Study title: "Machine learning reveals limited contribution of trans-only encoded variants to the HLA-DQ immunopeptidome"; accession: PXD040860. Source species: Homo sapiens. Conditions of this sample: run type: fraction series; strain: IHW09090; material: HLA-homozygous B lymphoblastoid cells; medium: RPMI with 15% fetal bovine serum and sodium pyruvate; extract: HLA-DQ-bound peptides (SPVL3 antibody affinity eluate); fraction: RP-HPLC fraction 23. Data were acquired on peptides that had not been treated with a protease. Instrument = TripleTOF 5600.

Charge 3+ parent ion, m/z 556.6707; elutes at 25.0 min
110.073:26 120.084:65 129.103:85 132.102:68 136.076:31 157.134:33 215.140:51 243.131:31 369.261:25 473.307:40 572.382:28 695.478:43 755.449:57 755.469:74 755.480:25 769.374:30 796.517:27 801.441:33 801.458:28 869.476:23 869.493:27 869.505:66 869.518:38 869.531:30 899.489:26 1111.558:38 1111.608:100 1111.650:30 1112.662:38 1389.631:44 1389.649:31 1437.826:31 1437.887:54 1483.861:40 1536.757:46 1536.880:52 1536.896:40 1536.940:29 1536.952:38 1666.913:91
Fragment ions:
- 132.102: y1
- 473.307: y4
- 572.382: y5
- 801.441: y7
- 1483.861: y14
- 695.478: b7
- 796.517: b8
- 1437.826: b14
- 1536.896: b15
- 1111.608: y11-H2O
- 157.134: a2
Possible sequences:
#1 IALKLGVTANDVKNVI [0.99]
PTMs: none
Calculated monoisotopic mass: 1666.9982 Da
Mass error: -4.7 ppm
Explained intensity: 28%
Bonds covered: 8 of 15
Protein match: Malate dehydrogenase, cytoplasmic (MDH1, P40925)
Position in protein: 167-182
Precursor neutral mass: 1666.990 Da
Residues whose order the peaks leave open: I1-A2, L3-V7, N10-D11, K13-N14